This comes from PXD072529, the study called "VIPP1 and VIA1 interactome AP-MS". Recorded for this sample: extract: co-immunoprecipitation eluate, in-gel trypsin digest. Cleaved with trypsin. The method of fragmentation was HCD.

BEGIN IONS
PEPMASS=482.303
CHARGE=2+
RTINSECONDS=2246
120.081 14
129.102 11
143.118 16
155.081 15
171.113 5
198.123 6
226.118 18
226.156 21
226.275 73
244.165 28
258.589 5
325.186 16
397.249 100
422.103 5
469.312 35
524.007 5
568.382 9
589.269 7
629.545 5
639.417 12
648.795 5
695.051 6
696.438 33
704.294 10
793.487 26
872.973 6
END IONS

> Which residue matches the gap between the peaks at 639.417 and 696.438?
Taking the difference yields 57.021, in agreement with glycine (G), residue mass 57.021.

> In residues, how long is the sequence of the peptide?
Its length is 10 residues.

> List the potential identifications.
1) AVPGAVPKPK	0.99

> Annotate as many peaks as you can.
{"y8(2+)": 397.249, "y4": 469.312, "y7": 696.438, "y2": 244.165, "y8": 793.487, "y2-H2O": 226.156, "int PGA": 226.118, "b4": 325.186, "a2": 143.118, "int PG": 155.081, "y6": 639.417, "y1-H2O": 129.102, "y5": 568.382, "b2": 171.113}

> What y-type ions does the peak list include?
y2, y4, y5, y6, y7 and y8.

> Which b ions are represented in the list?
b2 and b4.

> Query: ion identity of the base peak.
It is y8(2+) at m/z 397.249: the last 8 residues (PGAVPKPK), charge 2+.

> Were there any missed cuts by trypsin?
Count: 0.